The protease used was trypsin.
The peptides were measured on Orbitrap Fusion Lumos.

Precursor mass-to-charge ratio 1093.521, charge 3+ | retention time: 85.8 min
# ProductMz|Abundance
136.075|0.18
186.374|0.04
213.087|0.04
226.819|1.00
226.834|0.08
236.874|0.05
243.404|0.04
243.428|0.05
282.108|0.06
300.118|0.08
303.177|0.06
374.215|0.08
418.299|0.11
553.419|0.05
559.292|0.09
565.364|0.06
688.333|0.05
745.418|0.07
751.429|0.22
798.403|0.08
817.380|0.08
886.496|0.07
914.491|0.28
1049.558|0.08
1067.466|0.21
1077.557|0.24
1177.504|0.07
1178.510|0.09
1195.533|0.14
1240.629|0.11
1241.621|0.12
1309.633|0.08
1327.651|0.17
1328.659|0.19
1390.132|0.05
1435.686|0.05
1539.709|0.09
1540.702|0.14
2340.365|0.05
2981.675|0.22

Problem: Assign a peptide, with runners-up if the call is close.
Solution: (tmtpro)-LFGEYYYSPDSLSSGIQSYEEANAGAR [near certain]

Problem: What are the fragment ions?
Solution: 303.177 [y3], 374.215 [y4], 559.292 [y6], 688.333 [y7], 817.380 [y8], 1067.466 [y10], 1195.533 [y11], 418.299 [b1], 565.364 [b2], 751.429 [b4], 914.491 [b5], 1077.557 [b6], 1240.629 [b7], 1327.651 [b8], 1178.510 [y11-NH3], 1309.633 [b8-H2O], 886.496 [a5], 1049.558 [a6], 213.087 [PD internal], 282.108 [SPD-H2O internal], 300.118 [SPD internal], 136.075 [imm(Y)], 1241.621 [b7 isotope], 1328.659 [b8 isotope]

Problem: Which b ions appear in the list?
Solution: b1, b2, b4, b5, b6, b7 and b8.